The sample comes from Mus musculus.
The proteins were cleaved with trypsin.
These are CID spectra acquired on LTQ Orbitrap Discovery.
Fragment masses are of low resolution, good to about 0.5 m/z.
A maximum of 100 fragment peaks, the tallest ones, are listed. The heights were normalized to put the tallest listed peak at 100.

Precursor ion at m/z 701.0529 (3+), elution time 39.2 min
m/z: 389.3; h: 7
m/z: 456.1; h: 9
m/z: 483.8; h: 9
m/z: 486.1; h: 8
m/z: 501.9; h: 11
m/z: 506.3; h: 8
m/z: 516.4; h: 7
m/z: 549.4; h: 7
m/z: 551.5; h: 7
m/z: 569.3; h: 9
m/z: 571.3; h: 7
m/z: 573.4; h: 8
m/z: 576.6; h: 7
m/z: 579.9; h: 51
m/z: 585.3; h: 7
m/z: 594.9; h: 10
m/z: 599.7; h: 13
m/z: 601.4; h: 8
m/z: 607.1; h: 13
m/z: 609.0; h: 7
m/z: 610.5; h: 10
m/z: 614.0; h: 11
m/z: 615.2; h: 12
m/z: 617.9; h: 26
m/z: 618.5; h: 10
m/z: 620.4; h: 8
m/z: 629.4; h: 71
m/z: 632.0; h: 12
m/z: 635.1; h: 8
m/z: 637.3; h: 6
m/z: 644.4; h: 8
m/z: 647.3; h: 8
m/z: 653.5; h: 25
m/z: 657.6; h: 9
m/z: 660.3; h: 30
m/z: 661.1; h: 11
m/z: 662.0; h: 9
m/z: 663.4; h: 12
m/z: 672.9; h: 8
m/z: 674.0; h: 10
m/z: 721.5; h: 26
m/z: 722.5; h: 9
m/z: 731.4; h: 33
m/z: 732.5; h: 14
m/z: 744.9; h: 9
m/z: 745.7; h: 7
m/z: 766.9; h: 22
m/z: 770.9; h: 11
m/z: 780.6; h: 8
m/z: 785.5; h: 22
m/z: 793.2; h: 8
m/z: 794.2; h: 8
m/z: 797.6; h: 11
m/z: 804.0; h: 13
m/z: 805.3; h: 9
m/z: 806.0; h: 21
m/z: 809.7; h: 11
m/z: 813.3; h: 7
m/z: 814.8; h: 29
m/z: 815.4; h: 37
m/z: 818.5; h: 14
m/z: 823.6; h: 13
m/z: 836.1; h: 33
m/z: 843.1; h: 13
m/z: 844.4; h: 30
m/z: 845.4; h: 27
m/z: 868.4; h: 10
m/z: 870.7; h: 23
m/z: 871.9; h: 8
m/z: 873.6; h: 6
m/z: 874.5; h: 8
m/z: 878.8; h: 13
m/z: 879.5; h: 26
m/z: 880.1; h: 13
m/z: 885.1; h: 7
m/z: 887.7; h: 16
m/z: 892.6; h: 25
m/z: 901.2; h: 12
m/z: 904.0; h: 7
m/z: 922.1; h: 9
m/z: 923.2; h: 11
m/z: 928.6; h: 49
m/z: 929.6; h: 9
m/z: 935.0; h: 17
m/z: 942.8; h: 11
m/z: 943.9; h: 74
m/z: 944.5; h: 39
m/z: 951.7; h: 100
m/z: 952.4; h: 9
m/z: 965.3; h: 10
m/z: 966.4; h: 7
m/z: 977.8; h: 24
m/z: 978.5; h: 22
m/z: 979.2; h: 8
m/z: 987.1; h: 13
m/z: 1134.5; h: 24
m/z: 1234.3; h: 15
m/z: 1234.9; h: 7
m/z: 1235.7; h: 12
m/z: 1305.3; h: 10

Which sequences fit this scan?
[Carbamidomethyl]-AAGAQIQGM[Oxidation]KEVLASDLVVK (0.85)

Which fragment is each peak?
573.4 = y5, 660.3 = y6, 731.4 = y7, 844.4 = y8, 766.9 = y14(2+), 823.6 = y15(2+), 549.4 = y15(3+), 887.7 = y16(2+), 923.2 = y17(2+), 951.7 = y18(2+), 987.1 = y19(2+), 456.1 = b5, 569.3 = b6, 579.9 = b11(2+), 629.4 = b12(2+), 721.5 = b14(2+), 928.6 = b18(2+), 620.4 = b12-H2O(2+), 661.1 = y6 13C, 732.5 = y7 13C

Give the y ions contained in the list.
y5, y6, y7, y8, y14, y15, y16, y17, y18 and y19.

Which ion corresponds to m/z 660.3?
What appears at m/z 660.3 is y6, namely the last 6 residues (SDLVVK), charge 1+.

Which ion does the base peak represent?
What appears at m/z 951.7 is y18(2+), namely the last 18 residues (GAQIQGMKEVLASDLVVK), charge 2+.